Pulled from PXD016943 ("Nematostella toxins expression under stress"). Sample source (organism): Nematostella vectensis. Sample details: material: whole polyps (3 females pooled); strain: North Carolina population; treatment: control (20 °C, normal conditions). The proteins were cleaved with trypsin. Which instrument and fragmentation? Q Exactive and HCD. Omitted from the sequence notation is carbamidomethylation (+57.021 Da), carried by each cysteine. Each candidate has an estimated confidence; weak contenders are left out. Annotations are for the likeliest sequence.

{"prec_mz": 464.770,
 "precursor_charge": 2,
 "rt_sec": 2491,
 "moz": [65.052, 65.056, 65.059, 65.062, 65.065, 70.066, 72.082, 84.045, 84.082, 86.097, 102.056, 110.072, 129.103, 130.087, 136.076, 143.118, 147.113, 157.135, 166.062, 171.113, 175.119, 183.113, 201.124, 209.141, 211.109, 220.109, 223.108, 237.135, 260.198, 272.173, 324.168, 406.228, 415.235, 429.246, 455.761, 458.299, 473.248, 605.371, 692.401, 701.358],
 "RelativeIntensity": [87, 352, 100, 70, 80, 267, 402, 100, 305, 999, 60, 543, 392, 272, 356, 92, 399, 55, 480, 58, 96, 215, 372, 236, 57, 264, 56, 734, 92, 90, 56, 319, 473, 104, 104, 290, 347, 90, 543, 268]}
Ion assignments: 147.113 [y1 +K]; 260.198 [y2 +I]; 458.299 [y4 +PT]; 605.371 [y5 +F]; 692.401 [y6 +S]; 415.235 [y7^2 +H]; 237.135 [b2 +VH]; 324.168 [b3 +S]; 129.103 [y1-H2O]; 130.087 [y1-NH3]; 406.228 [y7-H2O^2]; 209.141 [a2]; 455.761 [precursor-H2O^2]; 70.066 [imm P]; 72.082 [imm V]; 84.082 [imm K-NH3]; 86.097 [imm L/I]; 110.072 [imm H]
Peptide candidates:
1) VHSFPTIK: 99%
Mods: none; Monoisotopic mass: 927.5178 Da; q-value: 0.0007; Source protein: Protein disulfide-isomerase (NEMVEDRAFT_v1g118540, A7SHH5); Measured neutral mass: 927.525 Da; Stretches of unproven order: P5-T6